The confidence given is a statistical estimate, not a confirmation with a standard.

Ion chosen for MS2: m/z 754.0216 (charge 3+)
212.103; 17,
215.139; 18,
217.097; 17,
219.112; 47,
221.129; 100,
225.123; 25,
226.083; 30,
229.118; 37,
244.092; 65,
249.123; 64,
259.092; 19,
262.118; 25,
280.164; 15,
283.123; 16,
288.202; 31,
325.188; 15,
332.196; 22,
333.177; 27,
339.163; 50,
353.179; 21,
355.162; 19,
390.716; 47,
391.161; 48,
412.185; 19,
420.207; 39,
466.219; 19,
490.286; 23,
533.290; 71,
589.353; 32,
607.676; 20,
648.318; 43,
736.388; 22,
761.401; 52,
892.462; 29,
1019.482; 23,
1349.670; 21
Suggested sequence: FALMNMDGITFEELDLSGEK - 90%
Elemental formula: C99H154N22O34S2; Theoretical neutral mass: 2259.0439 Da; Error: -0.4 ppm; Matched intensity: 27%; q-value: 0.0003; Protein match: Valine--tRNA ligase (valS, A0A0B6APW8); Protein positions: 585-604; Residues the ladder does not order: F1-A2, M4-F11, G18-K20
Peak assignments:
219.112  b2
332.196  b3
333.177  y3
420.207  y4
533.290  y5
648.318  y6
761.401  y7
1019.482  y9

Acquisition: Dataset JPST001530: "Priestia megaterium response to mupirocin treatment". This sample is of Priestia megaterium NBRC 15308 = ATCC 14581 origin. Sample conditions: strain: NBRC 15308 (ATCC 14581). enzyme=trypsin. MS/MS acquired on Q Exactive.